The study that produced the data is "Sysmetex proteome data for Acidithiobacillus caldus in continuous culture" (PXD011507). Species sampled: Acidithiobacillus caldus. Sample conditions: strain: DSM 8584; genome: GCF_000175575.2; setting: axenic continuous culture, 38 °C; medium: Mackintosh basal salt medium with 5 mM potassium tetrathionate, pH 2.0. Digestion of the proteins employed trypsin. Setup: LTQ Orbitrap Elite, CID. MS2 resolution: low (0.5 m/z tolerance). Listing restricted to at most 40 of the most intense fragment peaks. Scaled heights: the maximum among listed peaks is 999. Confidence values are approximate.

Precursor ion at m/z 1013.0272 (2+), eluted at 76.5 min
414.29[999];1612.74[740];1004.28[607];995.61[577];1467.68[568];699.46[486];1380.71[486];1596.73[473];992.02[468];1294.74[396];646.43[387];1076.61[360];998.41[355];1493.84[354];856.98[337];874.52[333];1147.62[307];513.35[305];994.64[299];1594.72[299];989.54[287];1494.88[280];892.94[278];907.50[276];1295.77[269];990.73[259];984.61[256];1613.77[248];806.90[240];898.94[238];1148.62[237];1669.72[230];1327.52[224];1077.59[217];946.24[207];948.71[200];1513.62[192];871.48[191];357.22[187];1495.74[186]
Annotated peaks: 646.43 y5, 874.52 y7, 989.54 y8, 1076.61 y9, 1147.62 y10, 1294.74 y11, 1493.84 y13, 948.71 y17²⁺, 357.22 a4, 1004.28 parent-H2O²⁺, 1077.59 y9 M+1, 1148.62 y10 M+1, 1295.77 y11 M+1, 1494.88 y13 M+1
Putative peptide: ELAAFAQFASDLDEITRK (prob. 0.90)
Modified residues: none; Molecular formula: C90H141N23O30; Intensity explained: 32%; Bond coverage: 8 of 17; From protein: ATP synthase subunit alpha (atpA, A0A1E7YX58); Residues: 403-420; Organism: Acidithiobacillus caldus